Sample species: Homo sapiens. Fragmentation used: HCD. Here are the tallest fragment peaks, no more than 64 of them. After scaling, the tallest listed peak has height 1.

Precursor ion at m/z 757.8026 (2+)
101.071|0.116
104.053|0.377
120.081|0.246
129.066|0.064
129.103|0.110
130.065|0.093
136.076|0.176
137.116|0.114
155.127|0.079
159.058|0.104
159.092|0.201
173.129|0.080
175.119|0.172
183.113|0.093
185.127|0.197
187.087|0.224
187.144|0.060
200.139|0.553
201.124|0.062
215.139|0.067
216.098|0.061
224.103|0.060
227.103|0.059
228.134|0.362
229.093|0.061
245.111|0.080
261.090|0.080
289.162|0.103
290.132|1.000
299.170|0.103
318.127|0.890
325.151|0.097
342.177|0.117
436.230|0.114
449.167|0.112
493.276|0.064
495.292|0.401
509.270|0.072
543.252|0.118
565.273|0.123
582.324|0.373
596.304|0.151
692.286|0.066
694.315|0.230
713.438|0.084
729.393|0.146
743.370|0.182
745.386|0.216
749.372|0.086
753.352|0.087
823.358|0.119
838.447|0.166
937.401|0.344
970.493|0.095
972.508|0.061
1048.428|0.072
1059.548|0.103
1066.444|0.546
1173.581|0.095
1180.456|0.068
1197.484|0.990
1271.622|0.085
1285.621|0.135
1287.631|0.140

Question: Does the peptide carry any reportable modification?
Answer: No, none to report.

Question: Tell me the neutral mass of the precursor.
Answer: (m/z − 1.00728) × 2 = 1513.591 Da.

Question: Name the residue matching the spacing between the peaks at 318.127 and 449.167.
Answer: For a gap of 131.040, the match is methionine (M), with residue mass 131.040.

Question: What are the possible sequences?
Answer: MWMENEEEFNR
Confidence: 99%

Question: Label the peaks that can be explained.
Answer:
| m/z | ion |
|---|---|
| 104.053 | Imm-M |
| 120.081 | Imm-F |
| 159.092 | Imm-W |
| 175.119 | y1 |
| 261.090 | int ME |
| 289.162 | y2 |
| 290.132 | a2 |
| 318.127 | b2 |
| 436.230 | y3 |
| 449.167 | b3 |
| 565.273 | y4 |
| 692.286 | y10^2+ |
| 694.315 | y5 |
| 823.358 | y6 |
| 937.401 | y7 |
| 1048.428 | y8-18 |
| 1066.444 | y8 |
| 1180.456 | y9-17 |
| 1197.484 | y9 |